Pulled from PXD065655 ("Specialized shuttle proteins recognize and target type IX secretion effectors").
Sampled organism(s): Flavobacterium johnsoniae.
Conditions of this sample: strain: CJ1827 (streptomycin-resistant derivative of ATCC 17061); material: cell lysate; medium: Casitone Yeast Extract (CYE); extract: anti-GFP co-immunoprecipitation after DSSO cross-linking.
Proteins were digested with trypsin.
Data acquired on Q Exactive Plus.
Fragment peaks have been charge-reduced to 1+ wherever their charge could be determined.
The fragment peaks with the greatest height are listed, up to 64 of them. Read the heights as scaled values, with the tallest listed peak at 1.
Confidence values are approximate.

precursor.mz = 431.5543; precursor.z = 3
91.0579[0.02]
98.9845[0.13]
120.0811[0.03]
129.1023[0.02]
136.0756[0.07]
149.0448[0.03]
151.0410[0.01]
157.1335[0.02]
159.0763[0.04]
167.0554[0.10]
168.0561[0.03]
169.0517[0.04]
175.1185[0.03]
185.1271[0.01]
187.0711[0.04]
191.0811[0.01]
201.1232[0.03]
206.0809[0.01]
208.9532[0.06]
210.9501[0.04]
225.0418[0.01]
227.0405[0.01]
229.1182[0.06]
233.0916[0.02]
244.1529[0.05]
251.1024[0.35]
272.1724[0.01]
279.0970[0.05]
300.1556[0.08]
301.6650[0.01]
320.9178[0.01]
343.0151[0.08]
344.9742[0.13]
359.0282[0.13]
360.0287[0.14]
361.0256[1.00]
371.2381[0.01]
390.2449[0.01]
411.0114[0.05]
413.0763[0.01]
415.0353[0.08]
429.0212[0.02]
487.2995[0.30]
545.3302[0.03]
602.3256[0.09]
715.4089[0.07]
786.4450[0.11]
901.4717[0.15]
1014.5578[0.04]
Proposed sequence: DYIDALDPSKR (prob. 0.99)
Mass error: +0.2 ppm; Cleavages seen: 8 of 10; Source protein: Carboxyl-terminal processing protease (SAMN05444388_101511, A0A1M5GQG6); Location: 75-85; Observed mass: 1291.641 Da; Stretches of unproven order: D1-Y2, S9-K10
Ions assigned: 175.1185 is y1 +R | 390.2449 is y3 +SK | 487.2995 is y4 +P | 244.1529 is y4^2 | 602.3256 is y5 +D | 301.6650 is y5^2 | 715.4089 is y6 +L | 786.4450 is y7 +A | 901.4717 is y8 +D | 1014.5578 is y9 +I | 279.0970 is b2 +DY | 251.1024 is a2 | 300.1556 is int. IDA | 136.0756 is immonium Y